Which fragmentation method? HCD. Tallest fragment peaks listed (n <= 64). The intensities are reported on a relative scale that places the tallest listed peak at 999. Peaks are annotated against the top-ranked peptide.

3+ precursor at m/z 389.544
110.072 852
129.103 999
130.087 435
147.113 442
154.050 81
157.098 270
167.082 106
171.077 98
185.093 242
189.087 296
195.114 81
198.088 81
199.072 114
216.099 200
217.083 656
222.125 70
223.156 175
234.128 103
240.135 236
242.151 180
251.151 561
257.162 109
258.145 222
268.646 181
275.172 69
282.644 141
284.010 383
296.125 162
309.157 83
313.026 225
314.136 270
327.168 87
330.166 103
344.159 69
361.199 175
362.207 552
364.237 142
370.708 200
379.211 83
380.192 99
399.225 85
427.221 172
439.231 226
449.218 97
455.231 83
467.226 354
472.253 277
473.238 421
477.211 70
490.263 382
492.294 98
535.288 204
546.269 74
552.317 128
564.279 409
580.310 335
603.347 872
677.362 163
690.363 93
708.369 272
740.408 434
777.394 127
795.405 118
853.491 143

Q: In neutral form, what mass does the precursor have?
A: Mass (neutral) 1165.610 Da, computed as (m/z − 1.00728) × 3.

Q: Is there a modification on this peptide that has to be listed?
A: Negative.

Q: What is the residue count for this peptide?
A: Residue count: 10.

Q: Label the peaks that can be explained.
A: 147.113 -> y1 +K, 275.172 -> y2 +Q, 362.207 -> y3 +S, 490.263 -> y4 +Q, 603.347 -> y5 +L, 740.408 -> y6 +H, 370.708 -> y6^2, 853.491 -> y7 +L, 535.288 -> y9^2 +SE, 185.093 -> b2 +PS, 314.136 -> b3 +E, 427.221 -> b4 +L, 564.279 -> b5 +H, 282.644 -> b5^2, 677.362 -> b6 +L, 129.103 -> y1-H2O, 130.087 -> y1-NH3, 257.162 -> y2-H2O, 258.145 -> y2-NH3, 472.253 -> y4-H2O, 473.238 -> y4-NH3, 167.082 -> b2-H2O, 296.125 -> b3-H2O, 546.269 -> b5-H2O, 157.098 -> a2, 399.225 -> a4, 189.087 -> internal SE-CO, 198.088 -> internal QS-H2O, 199.072 -> internal SE-H2O, 216.099 -> internal QS, 217.083 -> internal SE, 223.156 -> internal LH-CO, 242.151 -> internal LQ, 251.151 -> internal LH, 330.166 -> internal SEL, 344.159 -> internal QSQ, 364.237 -> internal LHL, 379.211 -> internal HLQ, 380.192 -> internal ELH, 467.226 -> internal SELH, 492.294 -> internal LHLQ, 110.072 -> imm(H)

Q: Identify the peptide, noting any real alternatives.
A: PSELHLQSQK (0.99)